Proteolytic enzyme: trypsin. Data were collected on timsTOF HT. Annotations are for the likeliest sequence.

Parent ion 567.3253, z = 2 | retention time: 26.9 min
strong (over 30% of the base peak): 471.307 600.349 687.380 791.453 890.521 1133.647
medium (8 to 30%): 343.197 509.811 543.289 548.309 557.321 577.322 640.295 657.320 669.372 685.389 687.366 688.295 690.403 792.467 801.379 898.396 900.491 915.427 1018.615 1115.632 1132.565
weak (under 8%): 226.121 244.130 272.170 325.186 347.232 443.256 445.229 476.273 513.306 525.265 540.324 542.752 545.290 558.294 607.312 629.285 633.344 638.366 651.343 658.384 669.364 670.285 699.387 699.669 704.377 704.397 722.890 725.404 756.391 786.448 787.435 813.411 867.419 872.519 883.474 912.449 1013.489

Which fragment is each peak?
y3 at 347.232; y4 at 476.273; y5 at 577.322; y6 at 690.403; y7 at 791.453; y8 at 890.521; y9 at 1018.615; y9^2 at 509.811; b2 at 244.130; b3 at 343.197; b5 at 557.321; b6 at 658.384; y8-H2O at 872.519; b2-H2O at 226.121; b3-H2O at 325.186; b8-NH3 at 883.474; prec at 1133.647; internal TITE at 445.229

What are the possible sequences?
DKVTITELSK (prob. 0.99)